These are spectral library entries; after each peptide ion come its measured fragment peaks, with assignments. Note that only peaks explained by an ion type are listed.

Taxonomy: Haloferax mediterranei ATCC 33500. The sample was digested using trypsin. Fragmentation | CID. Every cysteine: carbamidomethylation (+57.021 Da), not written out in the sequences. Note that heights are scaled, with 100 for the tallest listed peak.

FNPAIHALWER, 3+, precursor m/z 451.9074
1) (86.096 | 24) imm L/I
2) (110.070 | 16) imm H
3) (120.080 | 81) imm F
4) (141.101 | 6) internal-PA-CO
5) (169.095 | 18) internal-PA
6) (234.121 | 12) a2
7) (245.092 | 15) b2-NH3
8) (262.118 | 38) b2
9) (282.179 | 5) internal-PAI
10) (302.165 | 5) y4²⁺
11) (304.157 | 5) y2
12) (322.187 | 4) internal-AIH
13) (337.682 | 5) y5²⁺
14) (364.869 | 28) y9³⁺
15) (419.234 | 4) internal-PAIH
16) (462.750 | 9) y7²⁺
17) (546.801 | 100) y9²⁺
18) (674.360 | 6) y5
19) (811.415 | 11) y6
Estimated probability: 0.99

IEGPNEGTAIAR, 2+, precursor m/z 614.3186
1) (70.065 | 24) imm P
2) (86.096 | 68) imm L/I
3) (155.079 | 17) internal-GP
4) (212.102 | 17) internal-PN
5) (215.141 | 54) a2
6) (229.128 | 10) y2-NH3
7) (243.133 | 76) b2
8) (246.155 | 10) y2
9) (300.156 | 15) b3
10) (398.163 | 25) internal-EGPN
11) (464.744 | 45) y9²⁺
12) (493.255 | 100) y10²⁺
13) (511.249 | 28) b5
14) (548.767 | 8) y11-H2O²⁺
15) (588.345 | 50) y6
16) (605.806 | 8) precursor-NH3²⁺
17) (640.292 | 11) b6
18) (831.429 | 9) y8
Estimated probability: 0.99